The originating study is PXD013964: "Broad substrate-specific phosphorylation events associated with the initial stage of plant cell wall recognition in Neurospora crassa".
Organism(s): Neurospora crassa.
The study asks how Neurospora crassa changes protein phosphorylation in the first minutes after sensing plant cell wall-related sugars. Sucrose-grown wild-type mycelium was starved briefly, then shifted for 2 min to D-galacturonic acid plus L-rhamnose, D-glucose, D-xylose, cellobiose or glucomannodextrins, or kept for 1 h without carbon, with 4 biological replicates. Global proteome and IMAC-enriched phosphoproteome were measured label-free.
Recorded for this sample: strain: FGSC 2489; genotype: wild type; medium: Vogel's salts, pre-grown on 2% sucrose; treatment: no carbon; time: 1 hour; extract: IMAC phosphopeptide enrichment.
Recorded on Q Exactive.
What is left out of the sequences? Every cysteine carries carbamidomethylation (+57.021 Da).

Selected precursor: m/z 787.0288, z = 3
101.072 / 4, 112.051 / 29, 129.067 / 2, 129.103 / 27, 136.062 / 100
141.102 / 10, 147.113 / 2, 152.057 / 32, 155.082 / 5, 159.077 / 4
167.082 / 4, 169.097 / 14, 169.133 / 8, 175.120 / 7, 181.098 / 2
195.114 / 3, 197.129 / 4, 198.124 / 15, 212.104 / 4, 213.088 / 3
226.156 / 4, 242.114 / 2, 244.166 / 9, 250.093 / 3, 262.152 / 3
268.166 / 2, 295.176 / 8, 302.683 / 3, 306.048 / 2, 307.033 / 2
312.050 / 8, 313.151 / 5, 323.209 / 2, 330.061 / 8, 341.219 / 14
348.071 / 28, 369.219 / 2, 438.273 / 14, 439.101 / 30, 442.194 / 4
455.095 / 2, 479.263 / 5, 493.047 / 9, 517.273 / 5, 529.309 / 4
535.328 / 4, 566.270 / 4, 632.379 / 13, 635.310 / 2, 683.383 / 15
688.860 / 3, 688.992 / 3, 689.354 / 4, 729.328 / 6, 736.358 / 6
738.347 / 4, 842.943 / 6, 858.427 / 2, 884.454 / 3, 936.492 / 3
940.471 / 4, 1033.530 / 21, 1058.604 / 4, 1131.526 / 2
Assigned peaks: 147.113 y1 | 244.166 y2 | 341.219 y3 | 438.273 y4 | 535.328 y5 | 268.166 y5^2 | 632.379 y6 | 1058.604 y11 | 842.943 y17^2 | 129.103 y1-H2O | 226.156 y2-H2O | 323.209 y3-H2O | 884.454 y18-H3PO4^2 | 198.124 b2-H3PO4 | 295.176 b3-H3PO4 | 101.072 Q immonium
Proposed sequence: S[+79.9663]KPTT[+79.9663]PSNEQAGGPSKPPPPPK
Probability correct: 0.90
Close rivals: S[+79.9663]KPT[+79.9663]TPSNEQAGGPSKPPPPPK (0.05)
Modifications: phosphorylation on S1 and phosphorylation on T5
Molecular formula: C96H157N27O38P2
Monoisotopic mass: 2358.0658 Da
Mass error: -0.5 ppm
Observed mass: 2358.065 Da
Residues whose order the peaks leave open: S1-T5, P6-A11, G12-K16